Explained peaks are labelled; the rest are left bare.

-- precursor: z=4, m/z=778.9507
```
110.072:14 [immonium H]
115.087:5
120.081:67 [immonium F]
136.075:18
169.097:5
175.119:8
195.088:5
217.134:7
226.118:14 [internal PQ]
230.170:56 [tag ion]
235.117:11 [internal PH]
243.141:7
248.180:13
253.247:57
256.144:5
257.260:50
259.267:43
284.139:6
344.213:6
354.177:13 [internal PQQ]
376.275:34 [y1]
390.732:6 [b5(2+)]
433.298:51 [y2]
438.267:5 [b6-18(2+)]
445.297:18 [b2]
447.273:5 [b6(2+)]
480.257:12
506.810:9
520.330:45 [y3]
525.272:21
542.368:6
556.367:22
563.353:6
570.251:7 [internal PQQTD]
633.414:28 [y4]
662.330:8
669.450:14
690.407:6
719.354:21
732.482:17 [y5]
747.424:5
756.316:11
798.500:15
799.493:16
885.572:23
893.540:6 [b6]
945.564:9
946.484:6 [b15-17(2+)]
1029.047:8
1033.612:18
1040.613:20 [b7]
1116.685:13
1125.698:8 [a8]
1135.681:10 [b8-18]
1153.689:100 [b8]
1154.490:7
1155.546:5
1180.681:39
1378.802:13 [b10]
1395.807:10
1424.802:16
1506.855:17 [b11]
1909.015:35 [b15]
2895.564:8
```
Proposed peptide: SK(tmt)PHTIFLPQQTDADFILVVLSGK(tmt)
Probability: 99%
Modified residues: a TMT 6/10/11-plex tag on K2 and a TMT 6/10/11-plex tag on K24
Formula: C139[13C]8H236N32[15N]2O39
Precursor error: -0.0 ppm
Share of listed intensity explained: 52%
Observed mass: 3111.774 Da
Residues whose order the peaks leave open: S1-K2, P3-T5, P9-Q10, T12-D15, F16-V19

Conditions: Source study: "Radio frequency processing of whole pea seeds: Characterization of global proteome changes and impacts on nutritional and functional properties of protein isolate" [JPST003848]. Biological source: Lathyrus oleraceus subsp. oleraceus. Experimental condition: material: seed protein isolate. enzyme=trypsin. The instrument in this experiment was Q Exactive.